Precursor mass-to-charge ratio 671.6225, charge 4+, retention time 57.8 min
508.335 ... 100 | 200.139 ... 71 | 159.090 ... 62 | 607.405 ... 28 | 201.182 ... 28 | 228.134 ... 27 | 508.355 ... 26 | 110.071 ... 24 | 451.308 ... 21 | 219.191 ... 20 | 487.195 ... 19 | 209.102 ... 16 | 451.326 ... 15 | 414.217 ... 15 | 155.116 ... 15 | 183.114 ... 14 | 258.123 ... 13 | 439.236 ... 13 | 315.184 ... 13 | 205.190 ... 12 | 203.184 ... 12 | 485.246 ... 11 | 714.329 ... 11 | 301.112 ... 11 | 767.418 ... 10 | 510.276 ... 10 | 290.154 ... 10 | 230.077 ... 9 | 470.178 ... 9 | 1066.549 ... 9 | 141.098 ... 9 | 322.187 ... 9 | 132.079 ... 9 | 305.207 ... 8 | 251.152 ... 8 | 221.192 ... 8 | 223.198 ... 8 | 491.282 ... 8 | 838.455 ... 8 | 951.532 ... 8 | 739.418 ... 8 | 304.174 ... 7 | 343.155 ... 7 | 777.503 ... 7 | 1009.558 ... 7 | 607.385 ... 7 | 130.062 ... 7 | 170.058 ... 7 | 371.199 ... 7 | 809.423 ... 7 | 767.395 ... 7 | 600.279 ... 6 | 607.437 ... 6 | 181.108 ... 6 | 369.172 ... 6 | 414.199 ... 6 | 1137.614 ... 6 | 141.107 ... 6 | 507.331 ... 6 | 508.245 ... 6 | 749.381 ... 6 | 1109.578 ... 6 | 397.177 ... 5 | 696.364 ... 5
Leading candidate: NIWANDLAGSLSTLHALEGIVGK(+304.21) [90%]
PTMs: an iTRAQ 8-plex tag on K23 | Chemical formula: C113[13C]7H195N32[15N]O36 | Share of listed intensity explained: 53% | Cleavages seen: 8 of 22 | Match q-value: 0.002 | Neutral mass: 2682.461 Da | Order not fixed by the main ion series: N1-I2, N5-D6, L7-E18, G19-I20
Fragment matches: y1+ (451.326) | y2+ (508.335) | y3+ (607.405) | y5+ (777.503) | b2+ (228.134) | b3+ (414.217) | b4+ (485.246) | b6+ (714.329) | a2+ (200.139) | internal HA-CO (181.108) | internal HA (209.102) | internal ND (230.077) | internal LH (251.152) | internal WA (258.123) | internal AND (301.112) | internal LHA (322.187) | internal ANDL (414.199) | internal WAND (487.195) | immonium H (110.071) | immonium W (159.090)

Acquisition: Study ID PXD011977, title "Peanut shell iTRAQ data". This one is from Arachis hypogaea. Sample details: run type: fraction series; material: shell; extract: high-pH reversed-phase peptide fraction; itraq channels: mixed treatment conditions. Protease used: trypsin. The data come from TripleTOF 5600.